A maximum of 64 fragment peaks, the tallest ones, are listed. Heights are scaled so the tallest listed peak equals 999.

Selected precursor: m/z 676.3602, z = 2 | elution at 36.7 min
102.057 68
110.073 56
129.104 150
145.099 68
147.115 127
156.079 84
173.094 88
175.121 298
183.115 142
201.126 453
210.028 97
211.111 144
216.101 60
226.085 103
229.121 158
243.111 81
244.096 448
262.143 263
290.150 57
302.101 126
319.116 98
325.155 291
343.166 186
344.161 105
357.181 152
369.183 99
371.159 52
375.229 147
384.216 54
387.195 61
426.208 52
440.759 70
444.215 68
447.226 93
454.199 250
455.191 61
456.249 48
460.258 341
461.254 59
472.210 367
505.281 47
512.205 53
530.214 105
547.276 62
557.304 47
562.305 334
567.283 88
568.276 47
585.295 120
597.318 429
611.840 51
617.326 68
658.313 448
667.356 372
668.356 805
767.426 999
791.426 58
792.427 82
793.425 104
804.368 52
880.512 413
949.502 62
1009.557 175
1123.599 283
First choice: EVNEIVAHGIDR (99%)
Molecular formula: C57H94N18O20; Monoisotopic mass: 1350.6892 Da; Precursor error: +12.3 ppm; Cleavages seen: 10 of 11; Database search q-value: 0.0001; Observed mass: 1350.706 Da
Matched peaks:
102.057 68 a1
110.073 56 imm(H)
129.104 150 none
145.099 68 none
147.115 127 none
156.079 84 none
173.094 88 none
175.121 298 y1
183.115 142 none
201.126 453 a2
210.028 97 none
211.111 144 b2-H2O
216.101 60 int(NE-CO)
226.085 103 int(NE-H2O)
229.121 158 b2
243.111 81 none
244.096 448 int(NE)
262.143 263 none
290.150 57 y2
302.101 126 none
319.116 98 none
325.155 291 b3-H2O
343.166 186 b3
344.161 105 none
357.181 152 int(NEI)
369.183 99 none
371.159 52 none
375.229 147 none
384.216 54 y7(2+)
387.195 61 none
426.208 52 none
440.759 70 y8(2+)
444.215 68 a4
447.226 93 none
454.199 250 b4-H2O
455.191 61 none
456.249 48 int(VNEI)
460.258 341 y4
461.254 59 none
472.210 367 b4
505.281 47 y9(2+)
512.205 53 none
530.214 105 none
547.276 62 none
557.304 47 a5
562.305 334 y10(2+)
567.283 88 b5-H2O
568.276 47 none
585.295 120 b5
597.318 429 y5
611.840 51 y11(2+)
617.326 68 none
658.313 448 none
667.356 372 p-H2O(2+)
668.356 805 y6
767.426 999 y7
791.426 58 none
792.427 82 none
793.425 104 none
804.368 52 none
880.512 413 y8
949.502 62 none
1009.557 175 y9
1123.599 283 y10

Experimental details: Cleavage enzyme: trypsin. For these measurements the instrument was Q Exactive HF-X and fragmentation was done by HCD.